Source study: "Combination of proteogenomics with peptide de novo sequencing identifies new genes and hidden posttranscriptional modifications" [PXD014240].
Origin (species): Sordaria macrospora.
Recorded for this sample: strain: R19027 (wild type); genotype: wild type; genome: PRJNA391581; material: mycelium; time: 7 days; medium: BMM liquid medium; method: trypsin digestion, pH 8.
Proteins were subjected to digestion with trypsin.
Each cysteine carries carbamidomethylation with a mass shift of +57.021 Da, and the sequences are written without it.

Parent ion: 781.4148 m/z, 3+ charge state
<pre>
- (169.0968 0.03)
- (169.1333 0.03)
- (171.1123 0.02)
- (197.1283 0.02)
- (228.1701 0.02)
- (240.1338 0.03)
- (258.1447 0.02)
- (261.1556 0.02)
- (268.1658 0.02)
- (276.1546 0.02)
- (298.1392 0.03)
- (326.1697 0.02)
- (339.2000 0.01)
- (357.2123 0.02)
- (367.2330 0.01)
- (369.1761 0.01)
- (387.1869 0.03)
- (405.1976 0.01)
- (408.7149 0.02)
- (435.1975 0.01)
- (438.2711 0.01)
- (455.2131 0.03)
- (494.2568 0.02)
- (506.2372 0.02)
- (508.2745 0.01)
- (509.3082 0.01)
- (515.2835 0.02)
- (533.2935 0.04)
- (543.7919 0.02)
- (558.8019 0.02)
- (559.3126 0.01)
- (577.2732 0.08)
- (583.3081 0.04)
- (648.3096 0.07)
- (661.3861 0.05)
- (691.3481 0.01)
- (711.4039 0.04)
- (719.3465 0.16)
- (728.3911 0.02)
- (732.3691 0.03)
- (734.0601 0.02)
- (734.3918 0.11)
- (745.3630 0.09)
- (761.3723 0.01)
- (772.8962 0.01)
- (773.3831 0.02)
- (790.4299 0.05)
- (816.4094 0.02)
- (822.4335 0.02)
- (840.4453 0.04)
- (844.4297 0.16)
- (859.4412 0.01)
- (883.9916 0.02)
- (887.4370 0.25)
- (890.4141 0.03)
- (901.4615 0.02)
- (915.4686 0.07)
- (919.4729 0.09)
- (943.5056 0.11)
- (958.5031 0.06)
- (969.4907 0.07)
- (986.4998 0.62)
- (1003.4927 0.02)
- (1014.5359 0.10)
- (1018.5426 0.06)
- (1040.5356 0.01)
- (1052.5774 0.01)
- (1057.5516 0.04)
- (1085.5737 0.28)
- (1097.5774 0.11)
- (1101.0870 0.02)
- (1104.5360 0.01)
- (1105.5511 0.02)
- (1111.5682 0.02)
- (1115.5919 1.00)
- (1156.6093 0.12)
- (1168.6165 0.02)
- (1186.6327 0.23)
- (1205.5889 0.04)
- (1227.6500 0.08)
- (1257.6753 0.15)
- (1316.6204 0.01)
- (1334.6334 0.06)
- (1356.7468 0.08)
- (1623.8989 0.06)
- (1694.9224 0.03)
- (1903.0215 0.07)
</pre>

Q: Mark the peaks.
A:
276.1546  y2+
405.1976  y3+
533.2935  y4+
661.3861  y5+
790.4299  y6+
919.4729  y7+
1018.5426  y8+
1115.5919  y9+
1186.6327  y10+
1257.6753  y11+
1356.7468  y12+
1623.8989  y15+
1694.9224  y16+
1903.0215  y18+
734.0601  y21+++
240.1338  b3+
577.2732  b6+
648.3096  b7+
719.3465  b8+
887.4370  b10+
986.4998  b11+
1085.5737  b12+
1156.6093  b13+
1227.6500  b14+
258.1447  y2-H2O+
387.1869  y3-H2O+
515.2835  y4-H2O+
901.4615  y7-H2O+
1097.5774  y9-H2O+
1168.6165  y10-H2O+
943.5056  y18-NH3++
691.3481  a8+
859.4412  a10+
169.0968  int(AP)
169.1333  int(PV-CO)
171.1123  int(AV)
197.1283  int(PV)
268.1658  int(PAV)
298.1392  int(PAE)
326.1697  int(PVE)
339.2000  int(APAV)
367.2330  int(PAVV)
369.1761  int(APAE)
435.1975  int(PAEH)
438.2711  int(PAVVA)
455.2131  int(PVEE)
506.2372  int(PAEHA)
509.3082  int(PAVVAA)
583.3081  int(PVEEK)
711.4039  int(PVEEKK)

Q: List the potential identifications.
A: AAPAEHAAPAVVAAPVEEKKEEK, 0.99
Probable second peptide in the scan: VKETTIEEEELNK/2 at m/z 781.40, with b2+ 228.1701, y2+ 261.1556, b3+ 357.2123, b5+ 559.3126, y6+ 761.3723, y7+ 890.4141, y8+ 1003.4927, y9+ 1104.5360, y10+ 1205.5889, y11+ 1334.6334